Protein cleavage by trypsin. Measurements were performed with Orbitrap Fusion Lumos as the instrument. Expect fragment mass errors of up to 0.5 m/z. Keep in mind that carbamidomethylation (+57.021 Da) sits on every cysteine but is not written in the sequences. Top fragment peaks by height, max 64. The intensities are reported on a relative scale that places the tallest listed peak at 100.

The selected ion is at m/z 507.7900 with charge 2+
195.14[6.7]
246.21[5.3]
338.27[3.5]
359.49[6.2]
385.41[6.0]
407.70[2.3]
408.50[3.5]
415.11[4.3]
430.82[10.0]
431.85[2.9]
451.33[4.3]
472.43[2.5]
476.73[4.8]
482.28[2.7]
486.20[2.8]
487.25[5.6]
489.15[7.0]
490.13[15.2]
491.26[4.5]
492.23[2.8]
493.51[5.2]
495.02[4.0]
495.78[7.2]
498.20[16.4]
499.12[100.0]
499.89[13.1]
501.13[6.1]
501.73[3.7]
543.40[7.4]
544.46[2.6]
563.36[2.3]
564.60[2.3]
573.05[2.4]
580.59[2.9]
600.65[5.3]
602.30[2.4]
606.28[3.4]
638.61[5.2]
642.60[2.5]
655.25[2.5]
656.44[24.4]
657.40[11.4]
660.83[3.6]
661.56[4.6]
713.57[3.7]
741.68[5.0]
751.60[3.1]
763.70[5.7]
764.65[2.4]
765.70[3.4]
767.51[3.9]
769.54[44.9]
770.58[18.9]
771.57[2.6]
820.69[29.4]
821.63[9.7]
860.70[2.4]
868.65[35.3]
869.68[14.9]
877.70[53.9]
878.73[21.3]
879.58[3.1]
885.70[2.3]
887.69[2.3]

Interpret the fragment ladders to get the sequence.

The neutral mass of the precursor (m/z 507.7900, 2+) is 1013.565 Da.

The y series is read from the C-terminus and starts from water plus a proton (19.018):
y? 359.49: +340.47 = an unread stretch
y? 600.65: +241.16 = tentatively K/Q + L/I, order unknown
y? 763.70: +163.05 = Y
y? 820.69: +56.99 = G
y? 877.70: +57.01 = G
Subtracting the last y ion from MH+: 136.87 = H

Start at 1.007 (a proton) and follow the b series from the N-terminus:
b? 543.40: +542.39 = an unread stretch
b? 656.44: +113.04 = L/I
b? 769.54: +113.10 = L/I
b? 868.65: +99.11 = V
Remaining mass between the last b ion and MH+ - H2O: 127.91 = K/Q

From b 543.40, y 600.65 and the neutral mass: 128.47 = tentatively K/Q, or A + G, order unknown

Putting the steps together: HGGY[gap 128.47]LLV(K/Q). This is not a full sequence. Any L could be I.

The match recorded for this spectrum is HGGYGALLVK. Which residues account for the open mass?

Gap 128.47 -> GA (128.059)
The whole peptide comes to 1013.566 Da, against 1013.565 measured.

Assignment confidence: very strong, 99%
Annotated peaks: 499.12 -> parent-H2O++, 877.70 -> y9, 769.54 -> b8, 868.65 -> b9, 820.69 -> y8, 656.44 -> b7, 878.73 -> y9 isotope, 770.58 -> b8 isotope, 869.68 -> b9 isotope, 657.40 -> b7 isotope, 821.63 -> y8 isotope, 543.40 -> b6, 359.49 -> y3, 763.70 -> y7, 600.65 -> y6, 751.60 -> b8-H2O, 544.46 -> b6 isotope, 860.70 -> y9-NH3, 764.65 -> y7 isotope